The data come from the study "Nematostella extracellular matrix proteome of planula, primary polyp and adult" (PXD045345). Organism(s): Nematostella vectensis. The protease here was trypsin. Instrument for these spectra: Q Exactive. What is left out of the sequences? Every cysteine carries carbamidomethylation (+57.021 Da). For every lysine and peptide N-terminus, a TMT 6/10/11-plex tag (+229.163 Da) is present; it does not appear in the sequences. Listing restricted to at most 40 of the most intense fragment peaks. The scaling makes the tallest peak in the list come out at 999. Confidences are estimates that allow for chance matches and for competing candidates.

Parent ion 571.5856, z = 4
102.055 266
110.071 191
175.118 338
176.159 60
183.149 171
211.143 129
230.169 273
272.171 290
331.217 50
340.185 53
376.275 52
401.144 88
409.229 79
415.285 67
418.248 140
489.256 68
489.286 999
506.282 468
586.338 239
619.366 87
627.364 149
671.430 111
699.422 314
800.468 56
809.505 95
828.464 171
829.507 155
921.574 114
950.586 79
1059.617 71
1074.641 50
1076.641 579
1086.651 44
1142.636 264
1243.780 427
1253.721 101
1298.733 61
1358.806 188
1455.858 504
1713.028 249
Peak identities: 175.118 y1 +R, 409.229 y3 +PH, 506.282 y4 +P, 619.366 y5 +L, 829.507 y7 +PL, 1243.780 y9 +GK, 1358.806 y10 +N(deam), 1455.858 y11 +P, 331.217 b1 +T, 418.248 b2 +S, 489.286 b3 +A, 586.338 b4 +P, 699.422 b5 +I, 828.464 b6 +E, 489.256 y4-17, 671.430 a5, 800.468 a6, 183.149 PI-28 internal, 211.143 PI internal, 340.185 PIE internal, 415.285 GK internal, 627.364 PN(deam)GK internal, 102.055 immonium E, 110.071 immonium H, 230.169 whole tag
Putative peptide: TSAPIEPN(deam)GKPLLPPHR
Confidence: 98%
Modifications: deamidation on N8 | Calculated monoisotopic mass: 2282.3152 Da | Share of listed intensity explained: 72% | Cleavages seen: 13 of 16 | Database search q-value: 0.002 | Measured neutral mass: 2282.313 Da | Order not fixed by the main ion series: G9-K10, P11-L12, P15-H16